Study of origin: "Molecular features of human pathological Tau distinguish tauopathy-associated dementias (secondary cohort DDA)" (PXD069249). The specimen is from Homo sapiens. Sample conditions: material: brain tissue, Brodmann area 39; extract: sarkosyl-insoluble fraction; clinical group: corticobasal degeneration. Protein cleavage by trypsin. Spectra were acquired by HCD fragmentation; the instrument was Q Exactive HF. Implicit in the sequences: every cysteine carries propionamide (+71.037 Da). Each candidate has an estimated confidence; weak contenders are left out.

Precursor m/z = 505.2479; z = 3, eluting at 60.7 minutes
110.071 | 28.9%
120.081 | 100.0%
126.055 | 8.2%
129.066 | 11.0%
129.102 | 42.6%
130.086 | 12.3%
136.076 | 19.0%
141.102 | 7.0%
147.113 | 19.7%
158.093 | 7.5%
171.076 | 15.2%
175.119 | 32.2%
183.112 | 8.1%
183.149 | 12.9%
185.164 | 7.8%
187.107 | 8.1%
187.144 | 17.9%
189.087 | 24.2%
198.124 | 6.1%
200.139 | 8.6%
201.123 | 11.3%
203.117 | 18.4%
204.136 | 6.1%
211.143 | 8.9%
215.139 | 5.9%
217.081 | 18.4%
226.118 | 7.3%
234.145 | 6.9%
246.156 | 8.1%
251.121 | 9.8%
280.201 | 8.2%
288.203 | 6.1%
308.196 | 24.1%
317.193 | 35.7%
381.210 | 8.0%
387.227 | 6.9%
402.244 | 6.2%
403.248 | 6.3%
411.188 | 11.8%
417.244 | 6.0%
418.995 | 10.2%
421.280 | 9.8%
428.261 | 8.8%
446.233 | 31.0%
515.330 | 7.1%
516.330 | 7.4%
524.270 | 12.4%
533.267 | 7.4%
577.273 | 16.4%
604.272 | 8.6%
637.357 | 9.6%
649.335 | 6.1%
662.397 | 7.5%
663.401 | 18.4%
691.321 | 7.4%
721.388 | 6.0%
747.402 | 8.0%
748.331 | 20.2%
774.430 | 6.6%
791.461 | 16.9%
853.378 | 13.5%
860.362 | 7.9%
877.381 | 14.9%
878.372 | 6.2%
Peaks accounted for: y3+ at 317.19 | y1+ at 175.12 | y4+ at 446.23 | a2+ at 189.09 | internal-PPI at 308.20 | y7+ at 748.33 | b2+ at 217.08 | y5+ at 577.27 | y8+ at 877.38 | b5+ at 524.27 | b4+ at 411.19 | internal-PPII at 421.28 | b6+ at 637.36 | y2+ at 246.16 | y8-NH3+ at 860.36 | y1-NH3+ at 158.09 | y6+ at 691.32 | y12++ at 649.34
Top hit: TDPPIIEGNMEAAR
Certainty: confident, 99%
Formula: C63H104N18O23S; Error: -1.6 ppm; Bond coverage: 11 of 13; Taxon: Homo sapiens; Neutral mass: 1512.722 Da; Order not fixed by the main ion series: T1-D2